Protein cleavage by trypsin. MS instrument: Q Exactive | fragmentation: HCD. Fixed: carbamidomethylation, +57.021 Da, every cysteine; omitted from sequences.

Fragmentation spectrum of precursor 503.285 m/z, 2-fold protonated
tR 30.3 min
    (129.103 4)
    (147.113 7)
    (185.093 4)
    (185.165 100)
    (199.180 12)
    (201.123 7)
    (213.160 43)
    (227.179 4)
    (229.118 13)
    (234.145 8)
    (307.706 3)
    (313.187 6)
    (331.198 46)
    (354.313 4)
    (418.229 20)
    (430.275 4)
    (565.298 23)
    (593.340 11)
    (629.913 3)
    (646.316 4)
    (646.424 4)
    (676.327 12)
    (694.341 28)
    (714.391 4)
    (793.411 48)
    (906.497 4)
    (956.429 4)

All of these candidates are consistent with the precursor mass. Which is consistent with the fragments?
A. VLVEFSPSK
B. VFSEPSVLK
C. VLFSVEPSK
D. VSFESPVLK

A, i.e. VLVEFSPSK. The b and y ions that match come to 9 for A, 2 for B, 6 for C and 2 for D.

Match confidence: 0.99
Marked peaks:
| m/z | ion |
|---|---|
| 129.103 | y(1)-H2O |
| 147.113 | y(1) |
| 185.093 | internal SP |
| 185.165 | a(2) |
| 201.123 | internal VE-CO |
| 213.160 | b(2) |
| 229.118 | internal VE |
| 234.145 | y(2) |
| 313.187 | y(3)-H2O |
| 331.198 | y(3) |
| 418.229 | y(4) |
| 565.298 | y(5) |
| 676.327 | y(6)-H2O |
| 694.341 | y(6) |
| 793.411 | y(7) |
| 906.497 | y(8) |